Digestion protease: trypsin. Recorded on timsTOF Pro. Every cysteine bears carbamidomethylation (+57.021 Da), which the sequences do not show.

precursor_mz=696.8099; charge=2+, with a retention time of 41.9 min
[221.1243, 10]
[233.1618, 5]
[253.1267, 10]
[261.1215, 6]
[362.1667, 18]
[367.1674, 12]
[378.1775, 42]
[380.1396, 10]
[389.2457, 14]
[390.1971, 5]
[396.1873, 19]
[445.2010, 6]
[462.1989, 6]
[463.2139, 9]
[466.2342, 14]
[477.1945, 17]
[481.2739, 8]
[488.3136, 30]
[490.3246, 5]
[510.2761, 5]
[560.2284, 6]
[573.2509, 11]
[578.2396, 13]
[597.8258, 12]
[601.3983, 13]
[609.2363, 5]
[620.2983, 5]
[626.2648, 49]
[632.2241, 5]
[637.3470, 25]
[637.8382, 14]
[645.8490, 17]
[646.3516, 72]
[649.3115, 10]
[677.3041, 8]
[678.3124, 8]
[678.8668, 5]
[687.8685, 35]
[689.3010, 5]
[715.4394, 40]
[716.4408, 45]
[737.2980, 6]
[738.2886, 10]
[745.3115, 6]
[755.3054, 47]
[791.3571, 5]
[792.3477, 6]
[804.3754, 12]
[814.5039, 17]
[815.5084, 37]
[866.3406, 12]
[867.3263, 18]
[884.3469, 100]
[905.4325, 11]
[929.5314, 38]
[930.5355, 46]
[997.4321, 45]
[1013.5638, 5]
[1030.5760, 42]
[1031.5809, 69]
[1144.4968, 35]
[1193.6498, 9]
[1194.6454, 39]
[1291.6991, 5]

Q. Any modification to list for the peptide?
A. No, none.

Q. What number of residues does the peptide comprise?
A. 11 residues.

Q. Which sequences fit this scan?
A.
- FTFIEECVNPH [confident]

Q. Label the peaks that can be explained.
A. a2 = 221.1243 | y2 = 253.1267 | y3 = 367.1674 | b3-H2O = 378.1775 | int(FIE) = 390.1971 | b3 = 396.1873 | y4 = 466.2342 | y5-NH3 = 609.2363 | b5-H2O = 620.2983 | y5 = 626.2648 | y6-H2O = 737.2980 | y6 = 755.3054 | y7-H2O = 866.3406 | y7-NH3 = 867.3263 | y7 = 884.3469 | y8 = 997.4321 | y9 = 1144.4968

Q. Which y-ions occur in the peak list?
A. y2, y3, y4, y5, y6, y7, y8 and y9.